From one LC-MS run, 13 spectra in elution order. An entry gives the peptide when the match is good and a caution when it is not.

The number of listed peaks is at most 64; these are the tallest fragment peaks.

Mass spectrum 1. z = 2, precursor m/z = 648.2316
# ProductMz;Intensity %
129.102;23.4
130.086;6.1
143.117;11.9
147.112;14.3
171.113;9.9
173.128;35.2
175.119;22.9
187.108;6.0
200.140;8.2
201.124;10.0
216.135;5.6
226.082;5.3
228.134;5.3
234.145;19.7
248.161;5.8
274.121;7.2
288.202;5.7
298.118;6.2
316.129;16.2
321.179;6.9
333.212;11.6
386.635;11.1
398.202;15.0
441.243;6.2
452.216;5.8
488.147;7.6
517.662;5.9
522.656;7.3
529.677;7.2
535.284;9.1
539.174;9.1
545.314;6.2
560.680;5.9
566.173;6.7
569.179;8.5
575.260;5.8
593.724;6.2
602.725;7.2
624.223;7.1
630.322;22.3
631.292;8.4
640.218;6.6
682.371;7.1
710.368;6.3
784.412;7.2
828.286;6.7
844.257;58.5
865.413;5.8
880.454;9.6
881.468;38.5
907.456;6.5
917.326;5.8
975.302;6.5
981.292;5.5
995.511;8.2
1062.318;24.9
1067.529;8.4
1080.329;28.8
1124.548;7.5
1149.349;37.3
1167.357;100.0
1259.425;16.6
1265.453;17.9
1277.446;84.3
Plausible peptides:
  SLNSEC[Carbamidomethyl]DMSSK + a calcium ion in place of two protons (+37.947 Da) (site open) (prob. 0.90)
Ions assigned: b7 = 844.257 | b10 = 1149.349 | a2 = 173.128 | b9 = 1062.318 | y1-18 = 129.102 | y2 = 234.145 | y1 = 147.112 | b2 = 201.124 | y9-18^2 = 539.174 | b5 = 569.179 | y3 = 321.179 | b8 = 975.302 | y1-17 = 130.086 | y4 = 452.216 | y2-18 = 216.135 | y8 = 981.292

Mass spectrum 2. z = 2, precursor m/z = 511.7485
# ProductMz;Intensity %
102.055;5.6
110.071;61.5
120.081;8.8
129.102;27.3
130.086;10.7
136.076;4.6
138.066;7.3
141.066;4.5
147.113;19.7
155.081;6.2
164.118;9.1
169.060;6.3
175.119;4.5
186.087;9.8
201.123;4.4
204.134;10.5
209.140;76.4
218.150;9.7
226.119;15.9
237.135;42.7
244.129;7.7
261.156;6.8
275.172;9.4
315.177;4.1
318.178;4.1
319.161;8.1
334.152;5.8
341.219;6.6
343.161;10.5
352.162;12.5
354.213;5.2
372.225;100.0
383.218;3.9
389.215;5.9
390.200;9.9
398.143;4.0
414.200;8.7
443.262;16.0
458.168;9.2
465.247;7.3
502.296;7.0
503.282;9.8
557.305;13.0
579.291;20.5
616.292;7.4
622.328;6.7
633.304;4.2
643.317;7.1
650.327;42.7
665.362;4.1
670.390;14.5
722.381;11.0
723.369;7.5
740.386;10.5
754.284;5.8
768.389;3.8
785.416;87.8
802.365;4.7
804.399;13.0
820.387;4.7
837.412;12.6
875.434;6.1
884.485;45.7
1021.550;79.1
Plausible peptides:
  ANN[Deamidated]GYLANGK (prob. 0.70)
  ANNGYLAN[Deamidated]GK (prob. 0.15)
Ions assigned (first sequence): y1-18 = 129.102 | y1 = 147.113 | y8 = 837.412 | y7 = 722.381 | y1-17 = 130.086 | y2 = 204.134 | b2 = 186.087 | y5 = 502.296 | b2-17 = 169.060 | y4 = 389.215 | y8-17 = 820.387 | imm(Y) = 136.076 | y3 = 318.178 | y6 = 665.362

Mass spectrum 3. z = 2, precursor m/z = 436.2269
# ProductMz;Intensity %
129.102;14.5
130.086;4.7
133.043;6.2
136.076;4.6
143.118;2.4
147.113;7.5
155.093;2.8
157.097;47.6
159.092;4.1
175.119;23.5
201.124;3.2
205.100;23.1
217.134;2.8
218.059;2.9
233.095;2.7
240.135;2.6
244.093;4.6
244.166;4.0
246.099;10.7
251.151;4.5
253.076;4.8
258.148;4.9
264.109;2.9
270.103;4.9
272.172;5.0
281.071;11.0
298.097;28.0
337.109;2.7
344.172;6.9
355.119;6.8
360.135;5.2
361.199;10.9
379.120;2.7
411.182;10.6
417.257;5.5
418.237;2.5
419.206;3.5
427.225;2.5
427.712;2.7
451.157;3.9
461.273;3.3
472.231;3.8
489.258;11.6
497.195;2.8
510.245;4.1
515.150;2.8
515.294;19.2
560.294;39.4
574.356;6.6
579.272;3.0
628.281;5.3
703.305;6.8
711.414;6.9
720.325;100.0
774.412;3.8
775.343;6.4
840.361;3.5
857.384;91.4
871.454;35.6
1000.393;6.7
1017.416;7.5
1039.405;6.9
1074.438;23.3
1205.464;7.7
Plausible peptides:
  C[Carbamidomethyl]HLVSQK (prob. 0.80)
Ions assigned: b2 = 298.097 | y1-18 = 129.102 | b3 = 411.182 | y1 = 147.113 | y6 = 711.414 | y5 = 574.356 | a1 = 133.043 | a2 = 270.103 | y2-17 = 258.148 | y1-17 = 130.086 | b4 = 510.245 | y4 = 461.273 | b5-18 = 579.272 | prec-17^2 = 427.712 | prec-18^2 = 427.225

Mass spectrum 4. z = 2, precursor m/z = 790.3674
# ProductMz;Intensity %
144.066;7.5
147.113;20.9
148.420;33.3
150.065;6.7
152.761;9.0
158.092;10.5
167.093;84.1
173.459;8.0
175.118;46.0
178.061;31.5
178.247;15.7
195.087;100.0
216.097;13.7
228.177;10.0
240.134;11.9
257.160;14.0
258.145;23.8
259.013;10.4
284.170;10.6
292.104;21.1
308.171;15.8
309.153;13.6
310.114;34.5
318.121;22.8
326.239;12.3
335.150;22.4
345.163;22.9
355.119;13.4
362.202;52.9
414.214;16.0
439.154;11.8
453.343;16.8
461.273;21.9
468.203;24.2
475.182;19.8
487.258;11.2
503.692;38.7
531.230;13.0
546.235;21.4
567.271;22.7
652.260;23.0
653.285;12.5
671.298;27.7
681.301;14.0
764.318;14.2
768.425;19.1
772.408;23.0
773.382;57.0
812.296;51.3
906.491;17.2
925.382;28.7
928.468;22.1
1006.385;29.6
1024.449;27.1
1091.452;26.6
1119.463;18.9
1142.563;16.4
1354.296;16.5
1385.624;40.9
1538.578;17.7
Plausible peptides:
  GHDENVC[Carbamidomethyl]H[Carbamidomethyl]LVSQK (prob. 0.90)
Chemical formula: C64H102N22O23S; Calculated monoisotopic mass: 1578.7209 Da; Mass error: -0.4 ppm; Matched intensity: 50%; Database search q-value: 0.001
Ions assigned: b2 = 195.087 | a2 = 167.093 | y3 = 362.202 | b7 = 812.296 | b8^2 = 503.692 | b3 = 310.114 | b8 = 1006.385 | internal-C[Carbamidomethyl]H[Carbamidomethyl]L = 468.203 | y2-17 = 258.145 | b6 = 652.260 | b6-17^2 = 318.121 | internal-VC[Carbamidomethyl]H[Carbamidomethyl]L = 567.271 | y7 = 928.468 | y4 = 461.273 | b3-18 = 292.104 | y1 = 147.113 | y6 = 768.425 | b9 = 1119.463 | internal-H[Carbamidomethyl]L = 308.171 | y2-18 = 257.160 | internal-SQ = 216.097 | internal-C[Carbamidomethyl]H[Carbamidomethyl] = 355.119 | b11^2 = 653.285 | b4 = 439.154

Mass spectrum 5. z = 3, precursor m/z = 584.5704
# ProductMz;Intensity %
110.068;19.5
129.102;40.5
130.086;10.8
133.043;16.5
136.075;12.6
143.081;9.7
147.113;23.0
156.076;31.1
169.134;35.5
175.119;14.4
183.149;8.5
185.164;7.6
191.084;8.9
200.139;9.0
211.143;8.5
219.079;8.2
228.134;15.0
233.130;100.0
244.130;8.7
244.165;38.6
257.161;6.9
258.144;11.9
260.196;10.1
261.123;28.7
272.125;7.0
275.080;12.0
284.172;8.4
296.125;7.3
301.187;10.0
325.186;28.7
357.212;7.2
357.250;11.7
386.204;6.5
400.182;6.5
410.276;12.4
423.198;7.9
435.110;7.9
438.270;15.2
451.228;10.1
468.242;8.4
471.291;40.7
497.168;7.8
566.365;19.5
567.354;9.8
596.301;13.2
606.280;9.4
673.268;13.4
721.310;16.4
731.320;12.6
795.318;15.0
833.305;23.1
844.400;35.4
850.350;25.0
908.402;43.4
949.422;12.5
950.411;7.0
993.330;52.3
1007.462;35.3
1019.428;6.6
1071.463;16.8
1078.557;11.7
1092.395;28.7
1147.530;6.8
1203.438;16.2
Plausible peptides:
  M[Oxidation]IN[Deamidated]GVQVC[Carbamidomethyl]C[Carbamidomethyl]NC[Carbamidomethyl]DKH (prob. 0.85)
Chemical formula: C67H110N22O25S4; Calculated monoisotopic mass: 1750.6895 Da; Mass error: -0.1 ppm; Matched intensity: 33%
Ions assigned: a2 = 233.130 | y7 = 993.330 | y1 = 156.076 | y8 = 1092.395 | b2 = 261.123 | y6 = 833.305 | imm(C(cam)) = 133.043 | y9-17 = 1203.438 | y5 = 673.268 | b6-64 = 596.301 | y2 = 284.172 | b5-64 = 468.242 | internal-C[Carbamidomethyl]C[Carbamidomethyl]N = 435.110 | y7^2 = 497.168 | internal-N[Deamidated]GV = 272.125 | internal-N[Deamidated]GVQ = 400.182

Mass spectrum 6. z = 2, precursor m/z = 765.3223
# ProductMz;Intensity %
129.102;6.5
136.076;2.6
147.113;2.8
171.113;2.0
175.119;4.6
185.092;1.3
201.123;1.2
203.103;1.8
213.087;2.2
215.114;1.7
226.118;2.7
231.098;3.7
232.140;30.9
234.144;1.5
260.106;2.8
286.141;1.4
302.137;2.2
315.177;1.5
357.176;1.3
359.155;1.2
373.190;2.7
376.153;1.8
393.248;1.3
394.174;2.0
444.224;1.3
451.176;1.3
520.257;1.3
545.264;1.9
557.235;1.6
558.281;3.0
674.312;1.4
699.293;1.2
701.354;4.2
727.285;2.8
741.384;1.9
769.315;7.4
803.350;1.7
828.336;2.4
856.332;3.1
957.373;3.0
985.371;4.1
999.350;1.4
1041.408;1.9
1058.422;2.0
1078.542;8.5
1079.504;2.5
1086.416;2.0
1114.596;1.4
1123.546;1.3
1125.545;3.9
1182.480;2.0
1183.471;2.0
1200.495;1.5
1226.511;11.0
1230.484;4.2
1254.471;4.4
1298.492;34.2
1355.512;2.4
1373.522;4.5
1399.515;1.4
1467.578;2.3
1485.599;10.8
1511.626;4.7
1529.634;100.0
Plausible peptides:
  LGEEFEEETPDGR plus a sodium ion in place of a proton (+21.982 Da), site not determined (prob. 0.90)
Ions assigned: prec = 1529.634 | b11 = 1298.492 | y2 = 232.140 | y1 = 175.119 | y10 = 1230.484 | b8 = 985.371 | b7 = 856.332 | a8 = 957.373 | b6 = 727.285 | a7 = 828.336 | b12 = 1355.512 | b10 = 1183.471 | b2 = 171.113 | a9 = 1058.422 | b9 = 1086.416 | y5 = 545.264 | y7 = 803.350 | y2-17 = 215.114 | y12-17 = 1399.515 | y6 = 674.312 | b4 = 451.176 | y4 = 444.224 | a6 = 699.293

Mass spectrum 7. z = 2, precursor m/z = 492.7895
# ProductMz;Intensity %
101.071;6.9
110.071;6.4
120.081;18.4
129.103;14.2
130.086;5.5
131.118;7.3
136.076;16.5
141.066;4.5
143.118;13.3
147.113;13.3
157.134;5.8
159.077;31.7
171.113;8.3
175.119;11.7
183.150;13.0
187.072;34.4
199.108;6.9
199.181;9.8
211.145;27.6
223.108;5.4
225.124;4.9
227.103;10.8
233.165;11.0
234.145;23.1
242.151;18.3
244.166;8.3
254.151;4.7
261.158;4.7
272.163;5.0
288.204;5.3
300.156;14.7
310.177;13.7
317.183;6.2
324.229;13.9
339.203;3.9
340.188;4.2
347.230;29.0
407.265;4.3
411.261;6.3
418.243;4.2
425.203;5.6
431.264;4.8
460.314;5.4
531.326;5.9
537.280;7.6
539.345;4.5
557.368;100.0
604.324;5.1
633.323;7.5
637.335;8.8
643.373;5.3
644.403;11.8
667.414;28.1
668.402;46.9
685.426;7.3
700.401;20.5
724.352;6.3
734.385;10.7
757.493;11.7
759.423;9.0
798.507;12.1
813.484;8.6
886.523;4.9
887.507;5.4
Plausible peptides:
  DALQPIISK (prob. 0.99)
Chemical formula: C44H77N11O14; Calculated monoisotopic mass: 983.5651 Da; Mass error: -0.7 ppm; Matched intensity: 57%; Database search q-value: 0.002; Specificity: one end was not made by the enzyme
Ions assigned: y5 = 557.368 | y6-17 = 668.402 | b2 = 187.072 | a2 = 159.077 | y3 = 347.230 | y6-18 = 667.414 | internal-PI = 211.145 | y2 = 234.145 | internal-LQ = 242.151 | b3 = 300.156 | y1-18 = 129.103 | internal-PII = 324.229 | y1 = 147.113 | internal-PI-28 = 183.150 | y7 = 798.507 | y6 = 685.426 | imm(Q) = 101.071 | internal-PIIS = 411.261 | y1-17 = 130.086 | y4 = 460.314 | a3 = 272.163 | internal-LQP = 339.203

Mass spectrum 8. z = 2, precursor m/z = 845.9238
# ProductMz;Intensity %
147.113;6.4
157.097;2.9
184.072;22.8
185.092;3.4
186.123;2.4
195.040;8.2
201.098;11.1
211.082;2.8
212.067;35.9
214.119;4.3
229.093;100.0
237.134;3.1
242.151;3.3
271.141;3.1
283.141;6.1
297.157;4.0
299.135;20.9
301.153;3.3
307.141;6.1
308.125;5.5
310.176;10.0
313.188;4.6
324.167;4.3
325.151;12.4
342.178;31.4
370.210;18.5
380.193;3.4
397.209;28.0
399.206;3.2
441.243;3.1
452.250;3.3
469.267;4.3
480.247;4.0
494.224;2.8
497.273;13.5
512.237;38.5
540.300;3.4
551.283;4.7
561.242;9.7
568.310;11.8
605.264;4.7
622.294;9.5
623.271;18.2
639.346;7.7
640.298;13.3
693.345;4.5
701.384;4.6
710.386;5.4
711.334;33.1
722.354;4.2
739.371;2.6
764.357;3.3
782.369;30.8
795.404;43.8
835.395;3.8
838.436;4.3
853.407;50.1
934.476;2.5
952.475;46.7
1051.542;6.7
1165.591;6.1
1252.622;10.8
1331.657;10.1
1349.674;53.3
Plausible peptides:
  NNLPSNVVAAAQN[Deamidated]SYK (prob. 0.99)
Chemical formula: C72H115N21O26; Calculated monoisotopic mass: 1689.8322 Da; Mass error: +0.5 ppm; Matched intensity: 74%; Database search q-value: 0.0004
Ions assigned: b2 = 229.093 | y13 = 1349.674 | y8 = 853.407 | y9 = 952.475 | y4 = 512.237 | b2-17 = 212.067 | y6 = 711.334 | b3 = 342.178 | y7 = 782.369 | y3 = 397.209 | internal-PSN = 299.135 | internal-PSNVV = 497.273 | b3-17 = 325.151 | internal-PSNVVA = 568.310 | a2 = 201.098 | y12 = 1252.622 | y13-18 = 1331.657 | y2 = 310.176 | b6-18 = 622.294 | y1 = 147.113 | internal-SNV-18 = 283.141 | y11 = 1165.591 | internal-NVV = 313.188 | b3-18 = 324.167 | internal-NV = 214.119 | b8 = 838.436 | b7-17 = 722.354 | y8-18 = 835.395 | internal-PS = 185.092 | internal-SNV = 301.153 | internal-VAA = 242.151 | y7-18 = 764.357 | internal-AAQ = 271.141 | internal-PS-28 = 157.097 | y4-18 = 494.224 | b2-18 = 211.082 | b7 = 739.371 | internal-NV-28 = 186.123

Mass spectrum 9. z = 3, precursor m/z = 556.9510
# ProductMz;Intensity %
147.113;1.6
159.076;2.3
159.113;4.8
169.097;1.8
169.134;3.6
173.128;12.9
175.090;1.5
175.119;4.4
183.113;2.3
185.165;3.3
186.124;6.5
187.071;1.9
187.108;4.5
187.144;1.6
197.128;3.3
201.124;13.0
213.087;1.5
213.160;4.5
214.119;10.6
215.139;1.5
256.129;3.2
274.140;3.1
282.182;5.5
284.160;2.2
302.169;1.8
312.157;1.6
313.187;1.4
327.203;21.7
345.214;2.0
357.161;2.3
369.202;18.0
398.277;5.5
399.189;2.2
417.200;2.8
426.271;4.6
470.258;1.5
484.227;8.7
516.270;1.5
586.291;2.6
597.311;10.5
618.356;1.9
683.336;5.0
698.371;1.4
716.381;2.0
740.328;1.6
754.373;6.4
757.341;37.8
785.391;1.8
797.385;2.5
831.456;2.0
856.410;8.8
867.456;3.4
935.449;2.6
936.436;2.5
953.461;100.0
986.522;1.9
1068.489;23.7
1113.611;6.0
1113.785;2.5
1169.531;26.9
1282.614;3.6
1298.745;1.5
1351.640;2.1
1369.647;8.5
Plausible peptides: none found

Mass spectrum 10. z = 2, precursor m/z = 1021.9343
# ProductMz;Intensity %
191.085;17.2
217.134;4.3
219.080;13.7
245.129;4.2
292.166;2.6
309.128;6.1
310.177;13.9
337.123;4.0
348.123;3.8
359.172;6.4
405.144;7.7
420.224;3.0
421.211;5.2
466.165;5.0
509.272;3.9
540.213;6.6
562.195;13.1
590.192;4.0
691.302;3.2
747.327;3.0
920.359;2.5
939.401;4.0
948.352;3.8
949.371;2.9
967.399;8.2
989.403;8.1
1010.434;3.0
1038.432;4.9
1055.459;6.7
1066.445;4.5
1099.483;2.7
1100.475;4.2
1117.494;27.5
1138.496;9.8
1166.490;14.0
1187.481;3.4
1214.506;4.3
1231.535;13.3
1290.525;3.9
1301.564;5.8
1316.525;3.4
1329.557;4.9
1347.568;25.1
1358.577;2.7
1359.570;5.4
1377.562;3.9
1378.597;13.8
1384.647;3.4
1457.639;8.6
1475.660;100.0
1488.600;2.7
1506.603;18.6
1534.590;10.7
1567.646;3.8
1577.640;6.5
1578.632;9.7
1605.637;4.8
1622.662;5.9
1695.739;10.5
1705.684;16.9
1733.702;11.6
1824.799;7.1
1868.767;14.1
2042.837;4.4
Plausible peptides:
  SMEGYPFNPC[Carbamidomethyl]LSEAQYK and a sodium ion in place of a proton (+21.982 Da), position not fixed by the fragments (prob. 0.90)
Ions assigned: y12 = 1475.660 | y9 = 1117.494 | a13 = 1506.603 | a2 = 191.085 | y2 = 310.177 | y11 = 1378.597 | b2 = 219.080 | y10 = 1231.535 | b15 = 1733.702 | b13 = 1534.590 | y14 = 1695.739 | a14 isotope = 1578.632 | y12-18 = 1457.639 | b4 = 405.144 | y15 = 1824.799 | a14 = 1577.640 | internal-PFN = 359.172 | y3-17 = 421.211 | b14 = 1605.637 | internal-PF-28 = 217.134 | y10-17 = 1214.506 | internal-PF = 245.129 | y9-17 = 1100.475 | y4 = 509.272 | b3 = 348.123 | y3-18 = 420.224 | y6 = 747.327 | y9-18 = 1099.483 | y2-18 = 292.166

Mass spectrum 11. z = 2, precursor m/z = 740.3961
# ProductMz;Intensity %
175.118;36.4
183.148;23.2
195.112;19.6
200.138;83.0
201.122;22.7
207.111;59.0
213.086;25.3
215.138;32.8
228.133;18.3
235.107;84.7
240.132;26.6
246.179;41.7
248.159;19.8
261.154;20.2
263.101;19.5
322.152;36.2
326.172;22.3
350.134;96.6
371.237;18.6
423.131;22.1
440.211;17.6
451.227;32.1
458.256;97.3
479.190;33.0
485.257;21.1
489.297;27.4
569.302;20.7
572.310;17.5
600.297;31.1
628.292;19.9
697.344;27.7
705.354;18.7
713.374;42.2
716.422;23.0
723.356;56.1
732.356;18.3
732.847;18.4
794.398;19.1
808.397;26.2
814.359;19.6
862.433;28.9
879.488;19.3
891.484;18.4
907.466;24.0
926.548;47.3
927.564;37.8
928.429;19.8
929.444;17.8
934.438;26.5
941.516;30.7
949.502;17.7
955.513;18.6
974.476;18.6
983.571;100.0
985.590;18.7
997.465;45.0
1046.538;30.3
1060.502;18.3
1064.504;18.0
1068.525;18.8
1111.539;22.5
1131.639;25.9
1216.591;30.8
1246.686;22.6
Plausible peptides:
  YADFGPLNLAAVTK (prob. 0.80)
Ions assigned: y10 = 983.571 | b3 = 350.134 | b2 = 235.107 | a2 = 207.111 | y9 = 926.548 | b4-18 = 479.190 | y5 = 489.297 | y7 = 716.422 | y2 = 248.159

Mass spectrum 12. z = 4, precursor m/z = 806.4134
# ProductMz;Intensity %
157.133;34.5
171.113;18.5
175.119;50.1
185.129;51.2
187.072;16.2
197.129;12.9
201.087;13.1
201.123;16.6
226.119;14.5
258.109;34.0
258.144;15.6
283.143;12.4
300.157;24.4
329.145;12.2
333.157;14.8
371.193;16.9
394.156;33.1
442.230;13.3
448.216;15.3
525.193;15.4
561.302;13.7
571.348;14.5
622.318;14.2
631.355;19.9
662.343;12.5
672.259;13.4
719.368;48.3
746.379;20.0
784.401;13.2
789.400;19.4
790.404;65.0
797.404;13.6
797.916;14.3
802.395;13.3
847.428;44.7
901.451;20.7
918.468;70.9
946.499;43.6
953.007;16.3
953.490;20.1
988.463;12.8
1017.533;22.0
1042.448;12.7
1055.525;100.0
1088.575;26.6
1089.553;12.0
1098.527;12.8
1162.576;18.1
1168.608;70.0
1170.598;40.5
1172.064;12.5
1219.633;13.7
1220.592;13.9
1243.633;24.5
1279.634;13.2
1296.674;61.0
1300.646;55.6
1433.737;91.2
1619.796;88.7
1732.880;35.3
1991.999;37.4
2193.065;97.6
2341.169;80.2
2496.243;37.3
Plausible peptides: no peptide assigned

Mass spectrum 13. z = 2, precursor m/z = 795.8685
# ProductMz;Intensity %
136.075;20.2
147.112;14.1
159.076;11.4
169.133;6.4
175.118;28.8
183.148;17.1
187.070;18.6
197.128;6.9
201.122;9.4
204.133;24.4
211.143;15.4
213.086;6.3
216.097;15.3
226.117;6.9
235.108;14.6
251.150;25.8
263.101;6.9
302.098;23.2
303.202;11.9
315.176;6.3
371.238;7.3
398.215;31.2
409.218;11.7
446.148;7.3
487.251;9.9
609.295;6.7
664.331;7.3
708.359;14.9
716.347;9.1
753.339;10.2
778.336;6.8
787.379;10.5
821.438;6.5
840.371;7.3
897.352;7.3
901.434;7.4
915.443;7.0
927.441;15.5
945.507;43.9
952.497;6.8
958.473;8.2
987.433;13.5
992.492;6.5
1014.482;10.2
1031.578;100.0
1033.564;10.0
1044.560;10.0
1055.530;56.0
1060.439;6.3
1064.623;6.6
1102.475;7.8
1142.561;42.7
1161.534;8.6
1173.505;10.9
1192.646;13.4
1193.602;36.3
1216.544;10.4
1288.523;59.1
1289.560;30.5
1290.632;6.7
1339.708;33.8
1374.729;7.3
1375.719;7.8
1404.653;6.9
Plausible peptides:
  DADFSPIEYLDVGK + a sodium ion in place of a proton (+21.982 Da) (site open) (prob. 0.90)
Ions assigned: b11 = 1288.523 | y9 = 1055.530 | y10 = 1142.561 | y2 = 204.133 | b3 = 302.098 | imm(Y) = 136.075 | b2 = 187.070 | y1 = 147.112 | y3 = 303.202 | a2 = 159.076 | b10 = 1173.505 | internal-PIE[Cation:Na]YLD = 753.339 | y8 = 958.473 | b8 = 897.352 | y12 = 1404.653

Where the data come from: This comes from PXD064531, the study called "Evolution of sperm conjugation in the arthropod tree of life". Sample conditions: organism: Cuerna striata; material: spermatostyles (pooled from several males); extract: SDS-PAGE gel slice, in-gel tryptic digest; fraction: gel slice 4. Digestion enzyme: trypsin. MS/MS acquired on Orbitrap Fusion Lumos.